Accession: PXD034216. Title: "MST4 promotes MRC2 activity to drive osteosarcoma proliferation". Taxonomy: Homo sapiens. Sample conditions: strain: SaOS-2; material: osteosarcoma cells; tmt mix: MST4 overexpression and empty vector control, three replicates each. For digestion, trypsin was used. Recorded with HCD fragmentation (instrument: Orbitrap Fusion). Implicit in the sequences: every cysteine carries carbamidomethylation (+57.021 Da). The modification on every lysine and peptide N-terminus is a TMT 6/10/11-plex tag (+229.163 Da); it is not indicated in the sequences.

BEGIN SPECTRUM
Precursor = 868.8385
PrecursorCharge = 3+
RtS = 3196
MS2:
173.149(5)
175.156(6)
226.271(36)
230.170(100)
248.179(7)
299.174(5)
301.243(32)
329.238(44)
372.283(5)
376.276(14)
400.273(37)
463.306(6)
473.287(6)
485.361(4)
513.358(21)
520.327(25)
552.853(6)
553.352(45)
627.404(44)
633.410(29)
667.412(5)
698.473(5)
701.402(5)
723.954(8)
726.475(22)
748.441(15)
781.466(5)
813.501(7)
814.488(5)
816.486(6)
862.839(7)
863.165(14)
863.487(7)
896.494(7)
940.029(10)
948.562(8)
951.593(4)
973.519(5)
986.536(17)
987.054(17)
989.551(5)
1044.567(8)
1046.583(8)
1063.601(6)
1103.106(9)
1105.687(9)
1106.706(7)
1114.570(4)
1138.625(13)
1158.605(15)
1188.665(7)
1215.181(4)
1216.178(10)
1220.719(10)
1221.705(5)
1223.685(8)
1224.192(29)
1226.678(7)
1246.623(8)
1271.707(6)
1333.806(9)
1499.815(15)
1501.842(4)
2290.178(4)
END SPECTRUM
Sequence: VALNVSCANLLDKDIGSK
Certainty: 99%
Elemental formula: C105[13C]12H201N26[15N]3O34S | Error: +0.4 ppm | Explained intensity: 75% | Taxon: Homo sapiens | Measured neutral mass: 2603.494 Da
Peak assignments:
230.170,cleaved tag
553.352,y6^2+
329.238,b1
627.404,b4
400.273,b2
301.243,a1
633.410,y4
520.327,y3
726.475,b5
513.358,b3
986.536,b14^2+
748.441,y5
1499.815,b12
1158.605,b9
863.165,p-NH3^3+
376.276,y1
1138.625,y17^2+
940.029,y13^2+
1220.719,y7
1103.106,y16^2+
1333.806,y8
1105.687,y6
1046.583,y15^2+
1044.567,b8
723.954,y9^2+
813.501,b6
896.494,y12^2+
862.839,p-H2O^3+
1271.707,b10
473.287,internal DK
816.486,y11^2+
463.306,y2
667.412,y8^2+
973.519,b7
698.473,a5
372.283,a2
989.551,y14^2+
701.402,internal LDKD
485.361,a3